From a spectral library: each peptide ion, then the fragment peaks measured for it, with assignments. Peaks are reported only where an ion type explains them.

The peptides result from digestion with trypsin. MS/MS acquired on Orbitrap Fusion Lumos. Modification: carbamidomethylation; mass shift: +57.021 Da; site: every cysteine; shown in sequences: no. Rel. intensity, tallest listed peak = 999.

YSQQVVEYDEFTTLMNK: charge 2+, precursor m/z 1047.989
101.071 815 imm(Q)
129.102 218 y1-H2O
136.075 683 imm(Y)
216.098 359 internal SQ
223.108 187 a2
228.133 268 internal QV
251.102 220 b2
257.124 602 internal QQ
261.155 628 y2
344.156 600 internal SQQ
356.192 183 internal QQV
361.150 583 b3-H2O
379.162 282 b3
392.195 639 y3
408.141 178 internal EYD
443.227 342 internal SQQV
489.207 159 b4-H2O
505.281 651 y4
507.218 775 b4
588.279 204 b5-H2O
589.266 171 b5-NH3
707.381 412 y6
854.440 308 y7
983.482 255 y8
1098.510 398 y9
1261.578 621 y10
1372.612 189 y11-H2O
1390.616 506 y11
1489.688 999 y12
Est. probability: 99%

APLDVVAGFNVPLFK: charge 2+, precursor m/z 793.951
120.080 71 imm(F)
129.102 45 y1-H2O
141.102 208 a2
147.112 49 y1
169.097 250 b2
183.148 100 internal PL-CO
211.144 227 internal PL
294.182 207 y2
314.172 59 internal DVV
326.170 445 internal PLD
358.211 94 internal PLF
425.242 171 internal PLDV
468.283 194 a5
496.277 120 b5
504.317 999 y4
595.344 56 b6
921.523 215 y8
992.545 330 y9
1091.628 239 y10
Est. probability: 99%

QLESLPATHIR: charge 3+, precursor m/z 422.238
101.070 20 a1
102.055 63 imm(E)
110.071 24 imm(H)
141.102 53 internal PA-CO
169.097 44 internal PA
175.119 79 y1
189.087 18 internal ES-CO
199.071 49 internal ES-H2O
213.134 37 y3^2
214.154 69 a2
217.081 35 internal ES
224.139 63 b2-H2O
225.121 42 b2-NH3
243.133 17 internal LE
288.203 57 y2
299.176 24 y5^2
353.180 31 b3-H2O
354.168 17 b3-NH3
425.261 113 y3
440.213 106 b4-H2O
526.308 309 y4
553.297 88 b5-H2O
579.334 31 y5-H2O
597.345 287 y5
676.387 153 y6-H2O
677.377 49 y6-NH3
694.397 999 y6
807.478 17 y7
1005.544 18 y9-H2O
Est. probability: 99%